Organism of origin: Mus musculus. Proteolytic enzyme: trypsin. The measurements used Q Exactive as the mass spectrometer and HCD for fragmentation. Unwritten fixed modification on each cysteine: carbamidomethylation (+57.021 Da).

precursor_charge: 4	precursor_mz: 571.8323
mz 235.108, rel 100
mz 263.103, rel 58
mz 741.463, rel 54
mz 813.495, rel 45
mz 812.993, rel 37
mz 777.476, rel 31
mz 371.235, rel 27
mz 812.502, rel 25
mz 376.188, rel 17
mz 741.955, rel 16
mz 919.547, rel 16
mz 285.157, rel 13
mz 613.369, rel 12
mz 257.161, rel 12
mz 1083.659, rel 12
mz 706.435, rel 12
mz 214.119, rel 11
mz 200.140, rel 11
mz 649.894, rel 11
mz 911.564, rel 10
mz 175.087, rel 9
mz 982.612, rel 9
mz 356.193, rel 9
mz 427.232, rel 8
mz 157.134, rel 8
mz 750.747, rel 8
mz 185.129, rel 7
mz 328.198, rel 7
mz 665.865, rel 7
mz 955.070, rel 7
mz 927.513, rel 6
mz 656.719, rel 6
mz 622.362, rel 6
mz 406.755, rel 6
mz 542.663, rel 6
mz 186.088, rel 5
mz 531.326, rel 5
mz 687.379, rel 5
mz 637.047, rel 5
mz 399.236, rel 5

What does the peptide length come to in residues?
Peptide length = 23 residues.

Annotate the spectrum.
m/z 531.33: y4
m/z 741.46: y6
m/z 371.24: y6++
m/z 812.50: y7
m/z 406.76: y7++
m/z 911.56: y8
m/z 982.61: y9
m/z 1083.66: y10
m/z 649.89: y12++
m/z 706.44: y13++
m/z 741.96: y14++
m/z 777.48: y15++
m/z 812.99: y16++
m/z 919.55: y19++
m/z 613.37: y19+++
m/z 955.07: y20++
m/z 637.05: y20+++
m/z 263.10: b2
m/z 376.19: b3
m/z 687.38: b15++
m/z 257.16: y4-H2O++
m/z 235.11: a2
m/z 157.13: int(LA-CO)
m/z 185.13: int(LA)
m/z 186.09: int(AGG)
m/z 214.12: int(GGV)
m/z 285.16: int(AGGV)
m/z 399.24: int(IER)
m/z 813.50: y16++ 13C

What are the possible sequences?
DFLAGGVAAAISKTAVAPIERVK [near certain]

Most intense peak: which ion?
m/z 235.108 is a2: the first 2 residues (DF), charge 1+, minus CO.

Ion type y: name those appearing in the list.
y4, y6, y7, y8, y9, y10, y12, y13, y14, y15, y16, y19 and y20.

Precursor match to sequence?
Taking 571.8310 as the calculated m/z, the error equals +2.2 ppm.

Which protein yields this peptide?
ADP/ATP translocase 2 (Slc25a5, P51881), residues 11 to 33.